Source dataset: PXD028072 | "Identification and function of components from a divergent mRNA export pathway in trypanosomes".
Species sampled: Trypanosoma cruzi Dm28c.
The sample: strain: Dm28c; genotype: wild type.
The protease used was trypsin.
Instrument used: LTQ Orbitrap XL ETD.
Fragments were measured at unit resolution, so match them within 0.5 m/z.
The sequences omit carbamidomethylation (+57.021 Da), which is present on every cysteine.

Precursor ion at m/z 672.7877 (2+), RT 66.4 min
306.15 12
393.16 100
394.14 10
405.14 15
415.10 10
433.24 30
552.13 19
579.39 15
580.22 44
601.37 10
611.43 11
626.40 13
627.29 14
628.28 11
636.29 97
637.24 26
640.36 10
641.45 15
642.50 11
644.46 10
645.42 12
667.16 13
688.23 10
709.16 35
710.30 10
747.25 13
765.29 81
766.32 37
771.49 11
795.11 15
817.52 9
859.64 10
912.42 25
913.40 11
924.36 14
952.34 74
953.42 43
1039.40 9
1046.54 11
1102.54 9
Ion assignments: 306.15 is y_2, 393.16 is y_3, 579.39 is y_4, 636.29 is y_5, 765.29 is y_6, 912.42 is y_7, 433.24 is b_4, 580.22 is b_5, 709.16 is b_6, 952.34 is b_8, 1039.40 is b_9, 415.10 is b_4-H2O, 405.14 is a_4, 924.36 is a_8, 394.14 is y_3 M+1, 637.24 is y_5 M+1, 710.30 is b_6 M+1, 913.40 is y_7 M+1, 953.42 is b_8 M+1
First choice: (pyro)-QGTYFEGWSMR (0.99)
Elemental formula: C61H81N15O18S; Calculated monoisotopic mass: 1343.5605 Da; Mass error: +0.3 ppm; From protein: Uncharacterized protein (TCDM_10416, V5BC23); Measured neutral mass: 1343.561 Da; Residues the ladder does not order: Q1-Y4, M10-R11